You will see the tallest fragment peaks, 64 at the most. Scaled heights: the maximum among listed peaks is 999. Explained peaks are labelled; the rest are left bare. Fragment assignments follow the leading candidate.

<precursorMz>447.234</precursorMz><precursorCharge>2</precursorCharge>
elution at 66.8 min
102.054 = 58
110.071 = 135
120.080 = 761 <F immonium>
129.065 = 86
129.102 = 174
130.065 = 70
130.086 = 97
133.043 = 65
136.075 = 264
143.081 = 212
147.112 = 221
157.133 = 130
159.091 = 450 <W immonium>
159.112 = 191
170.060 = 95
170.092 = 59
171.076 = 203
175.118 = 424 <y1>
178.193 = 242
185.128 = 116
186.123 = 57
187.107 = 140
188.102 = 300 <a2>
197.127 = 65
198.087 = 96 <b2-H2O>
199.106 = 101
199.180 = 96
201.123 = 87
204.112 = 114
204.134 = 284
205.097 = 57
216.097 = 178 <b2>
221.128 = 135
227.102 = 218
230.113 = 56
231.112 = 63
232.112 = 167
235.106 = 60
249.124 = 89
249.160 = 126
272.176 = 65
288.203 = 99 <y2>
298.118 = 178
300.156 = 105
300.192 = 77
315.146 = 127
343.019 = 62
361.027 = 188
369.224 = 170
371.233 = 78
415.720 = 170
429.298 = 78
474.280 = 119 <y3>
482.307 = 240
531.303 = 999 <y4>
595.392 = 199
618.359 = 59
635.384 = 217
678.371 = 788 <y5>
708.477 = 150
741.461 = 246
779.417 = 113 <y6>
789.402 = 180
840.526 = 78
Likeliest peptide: NTFGWIR (secure, 99%)
Mods: none
Monoisotopic mass: 892.4555 Da
Matched intensity: 38%
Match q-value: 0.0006
Protein: Proton-coupled zinc antiporter SLC30A1 (SLC30A1, Q9Y6M5)
Organism: Homo sapiens
Residues whose order the peaks leave open: none

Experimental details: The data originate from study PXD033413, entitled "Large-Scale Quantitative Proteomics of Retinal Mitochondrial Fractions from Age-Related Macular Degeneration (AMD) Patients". This one is from Homo sapiens. Conditions of this sample: material: retinal pigment epithelium, organelle-enriched fraction; clinical group: early AMD (Minnesota Grading System stage 2). Digestion enzyme: trypsin. Mass spectrometer used: Orbitrap Fusion Lumos.